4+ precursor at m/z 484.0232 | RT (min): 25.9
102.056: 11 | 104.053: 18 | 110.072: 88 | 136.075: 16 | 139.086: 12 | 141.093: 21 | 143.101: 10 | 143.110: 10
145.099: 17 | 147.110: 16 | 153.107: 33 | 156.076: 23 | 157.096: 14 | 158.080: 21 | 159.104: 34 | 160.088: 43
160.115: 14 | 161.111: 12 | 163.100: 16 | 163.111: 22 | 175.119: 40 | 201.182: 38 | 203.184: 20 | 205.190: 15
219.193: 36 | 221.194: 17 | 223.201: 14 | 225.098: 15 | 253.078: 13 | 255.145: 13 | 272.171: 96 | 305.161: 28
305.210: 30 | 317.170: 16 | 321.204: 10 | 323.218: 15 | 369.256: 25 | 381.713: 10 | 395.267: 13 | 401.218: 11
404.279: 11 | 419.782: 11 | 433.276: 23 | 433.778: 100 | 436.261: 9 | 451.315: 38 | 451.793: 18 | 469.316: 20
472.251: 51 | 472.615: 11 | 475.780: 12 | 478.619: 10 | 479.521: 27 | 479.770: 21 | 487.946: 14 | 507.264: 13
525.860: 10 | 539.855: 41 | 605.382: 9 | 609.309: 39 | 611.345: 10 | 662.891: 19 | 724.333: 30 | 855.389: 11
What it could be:
1. [iTRAQ8plex]-K[iTRAQ8plex]EVIMDHAEPR 99%
Mods: an iTRAQ 8-plex tag on the N-terminus and an iTRAQ 8-plex tag on K1; Chemical formula: C70[13C]14H141N23[15N]2O24S; From protein: Putative basement membrane-specific heparan sulfate proteoglycan core protein isoform X11 (C7M84_005268, A0A3R7SUV3); Location: 180-190; Protein's organism: Penaeus vannamei
Fragment ions: imm(E) 102.06, imm(M) 104.05, imm(H) 110.07, y1 175.12, y2-NH3 255.15, y2 272.17, y5++ 305.16, cleaved tag 305.21, b1++ 369.26, y3 401.22, b2++ 433.78, y4 472.25, p-H2O++++ 479.52, p-NH3++++ 479.77, b7+++ 487.95, b4++ 539.86, b5++ 605.38, y5 609.31, b6++ 662.89, y6 724.33, y7 855.39

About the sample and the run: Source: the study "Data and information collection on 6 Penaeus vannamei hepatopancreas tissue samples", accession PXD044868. Material from Penaeus vannamei was analysed. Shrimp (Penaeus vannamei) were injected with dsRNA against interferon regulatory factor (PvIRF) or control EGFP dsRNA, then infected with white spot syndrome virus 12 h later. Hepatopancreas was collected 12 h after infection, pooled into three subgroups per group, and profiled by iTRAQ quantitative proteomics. Hepatopancreas protein extraction, iTRAQ labelling of pooled subgroups (3 per group), LC-MS/MS on a Q Exactive HF. Recorded for this sample: material: hepatopancreas; treatment: white spot syndrome virus infection; time: 12 h post infection. The proteins underwent trypsin digestion. The instrument was Q Exactive HF.